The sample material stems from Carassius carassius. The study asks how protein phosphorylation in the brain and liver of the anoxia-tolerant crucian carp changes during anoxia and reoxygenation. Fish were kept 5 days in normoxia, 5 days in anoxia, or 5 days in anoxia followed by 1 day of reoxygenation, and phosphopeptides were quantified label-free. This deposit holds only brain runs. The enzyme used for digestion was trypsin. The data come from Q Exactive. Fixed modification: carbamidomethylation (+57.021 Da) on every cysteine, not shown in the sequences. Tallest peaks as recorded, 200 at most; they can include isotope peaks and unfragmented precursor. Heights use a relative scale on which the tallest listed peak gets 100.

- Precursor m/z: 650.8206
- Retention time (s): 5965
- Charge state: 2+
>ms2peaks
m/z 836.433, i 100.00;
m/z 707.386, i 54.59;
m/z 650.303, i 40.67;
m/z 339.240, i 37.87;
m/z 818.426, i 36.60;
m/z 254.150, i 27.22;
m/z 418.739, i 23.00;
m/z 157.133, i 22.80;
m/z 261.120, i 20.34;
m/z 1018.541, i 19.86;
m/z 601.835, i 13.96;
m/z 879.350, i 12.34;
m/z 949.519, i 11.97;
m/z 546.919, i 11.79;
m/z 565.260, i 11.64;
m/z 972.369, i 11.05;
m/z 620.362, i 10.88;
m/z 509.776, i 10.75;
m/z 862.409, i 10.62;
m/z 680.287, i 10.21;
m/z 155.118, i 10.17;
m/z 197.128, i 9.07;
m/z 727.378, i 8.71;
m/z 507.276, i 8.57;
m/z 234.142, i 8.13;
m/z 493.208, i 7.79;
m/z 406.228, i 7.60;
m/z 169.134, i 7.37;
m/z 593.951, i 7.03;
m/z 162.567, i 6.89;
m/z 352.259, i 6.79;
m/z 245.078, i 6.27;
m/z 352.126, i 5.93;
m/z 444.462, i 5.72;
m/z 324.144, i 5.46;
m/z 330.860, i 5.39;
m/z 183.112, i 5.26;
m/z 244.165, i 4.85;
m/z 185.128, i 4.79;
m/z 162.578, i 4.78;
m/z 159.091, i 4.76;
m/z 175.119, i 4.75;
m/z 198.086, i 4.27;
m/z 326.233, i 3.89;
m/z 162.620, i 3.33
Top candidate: ALS[+79.9663]IESLTTASK (0.99)
PTMs: phosphorylation on S3; Calculated mass: 1299.6323 Da; Precursor error: -4.4 ppm; Bond coverage: 8 of 11; From protein: StAR-related lipid transfer protein 13 (LOC113109954, A0A6P6QC56); Residues: 415-426; Precursor neutral mass: 1299.627 Da
What each peak is: 234.142 y2 +SK, 406.228 y4 +TA, 507.276 y5 +T, 620.362 y6 +L, 707.386 y7 +S, 836.433 y8 +E, 949.519 y9 +I, 185.128 b2 +AL, 352.126 b3 +S[+79.9663], 818.426 y8-H2O, 1018.541 y10-H3PO4, 509.776 y10-H3PO4^2, 254.150 b3-H3PO4, 157.133 a2, 601.835 precursor-H3PO4^2